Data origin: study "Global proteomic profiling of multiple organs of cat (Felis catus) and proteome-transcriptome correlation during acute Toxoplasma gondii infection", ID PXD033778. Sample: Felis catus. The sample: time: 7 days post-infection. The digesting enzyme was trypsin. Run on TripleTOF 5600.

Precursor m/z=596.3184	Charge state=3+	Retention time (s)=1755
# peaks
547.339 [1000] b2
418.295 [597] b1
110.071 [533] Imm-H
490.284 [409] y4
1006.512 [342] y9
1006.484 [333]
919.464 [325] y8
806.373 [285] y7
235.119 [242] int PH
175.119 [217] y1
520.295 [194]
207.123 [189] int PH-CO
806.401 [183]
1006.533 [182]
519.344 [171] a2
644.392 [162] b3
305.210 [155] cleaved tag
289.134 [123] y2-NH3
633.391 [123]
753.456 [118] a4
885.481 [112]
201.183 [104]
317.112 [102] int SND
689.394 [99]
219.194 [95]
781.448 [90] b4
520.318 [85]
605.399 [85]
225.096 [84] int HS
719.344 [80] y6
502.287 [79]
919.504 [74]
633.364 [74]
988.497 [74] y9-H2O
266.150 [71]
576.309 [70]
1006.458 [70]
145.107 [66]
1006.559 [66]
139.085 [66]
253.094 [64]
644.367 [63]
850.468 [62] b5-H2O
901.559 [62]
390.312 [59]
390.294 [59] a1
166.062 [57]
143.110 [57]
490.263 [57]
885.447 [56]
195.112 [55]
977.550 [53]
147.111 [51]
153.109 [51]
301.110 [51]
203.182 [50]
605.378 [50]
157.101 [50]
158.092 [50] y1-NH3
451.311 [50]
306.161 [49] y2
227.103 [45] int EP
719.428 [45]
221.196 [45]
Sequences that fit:
1. (itraq8)-LEPHSLSNDALMR 99%
Modified residues: an iTRAQ 8-plex tag on the N-terminus
Calculated mass: 1785.9350 Da
Share of listed intensity explained: 63%
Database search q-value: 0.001
Taxon: Felis catus
Precursor neutral mass: 1785.933 Da